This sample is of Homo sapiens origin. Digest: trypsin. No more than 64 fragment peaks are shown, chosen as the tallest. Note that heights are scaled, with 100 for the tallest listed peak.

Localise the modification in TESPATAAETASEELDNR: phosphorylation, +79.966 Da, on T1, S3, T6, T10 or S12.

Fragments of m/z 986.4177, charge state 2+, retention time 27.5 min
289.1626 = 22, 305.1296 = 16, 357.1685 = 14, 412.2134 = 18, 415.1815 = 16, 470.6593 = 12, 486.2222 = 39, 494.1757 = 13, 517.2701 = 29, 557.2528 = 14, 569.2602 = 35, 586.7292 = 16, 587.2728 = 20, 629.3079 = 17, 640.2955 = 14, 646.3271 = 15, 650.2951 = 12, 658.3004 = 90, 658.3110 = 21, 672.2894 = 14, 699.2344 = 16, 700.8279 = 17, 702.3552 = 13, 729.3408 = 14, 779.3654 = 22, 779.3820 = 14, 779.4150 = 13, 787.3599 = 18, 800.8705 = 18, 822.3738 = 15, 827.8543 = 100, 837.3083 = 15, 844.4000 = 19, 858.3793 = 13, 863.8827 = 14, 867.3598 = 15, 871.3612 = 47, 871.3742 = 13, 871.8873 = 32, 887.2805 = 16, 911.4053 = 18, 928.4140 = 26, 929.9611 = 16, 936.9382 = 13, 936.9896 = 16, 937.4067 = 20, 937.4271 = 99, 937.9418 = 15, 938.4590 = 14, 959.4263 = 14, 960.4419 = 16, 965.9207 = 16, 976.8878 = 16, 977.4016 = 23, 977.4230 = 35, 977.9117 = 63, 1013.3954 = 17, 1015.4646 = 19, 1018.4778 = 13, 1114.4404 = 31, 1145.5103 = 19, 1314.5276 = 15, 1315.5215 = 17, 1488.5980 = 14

The answer is S12, corresponding to TESPATAAETAS(+79.97)EELDNR. For b10 at 959.4263 and y8 at 1013.3954, S12 gives a match and placement on T10 gives none. Checked against b6 at 587.2728, b7 at 658.3004 and y9 at 1114.4404: S12 fits, no fit for T6. For b5 at 486.2222, b7 at 658.3004 and y15^2+ at 827.8543, S12 gives a match and placement on S3 gives none.

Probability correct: 0.98
Assigned peaks: 289.1626 -> y2, 415.1815 -> b4, 486.2222 -> b5, 517.2701 -> y4, 569.2602 -> b6-H2O, 587.2728 -> b6, 640.2955 -> b7-H2O, 646.3271 -> y5, 658.3004 -> b7, 729.3408 -> b8, 822.3738 -> y16-H3PO4^2+, 827.8543 -> y15^2+, 858.3793 -> b9, 871.3612 -> y16^2+, 937.4271 -> precursor-H3PO4^2+, 959.4263 -> b10, 977.4016 -> precursor-H2O^2+, 977.9117 -> precursor-NH3^2+, 1013.3954 -> y8, 1114.4404 -> y9, 1145.5103 -> y10-H3PO4, 1314.5276 -> y11, 1315.5215 -> y11 13C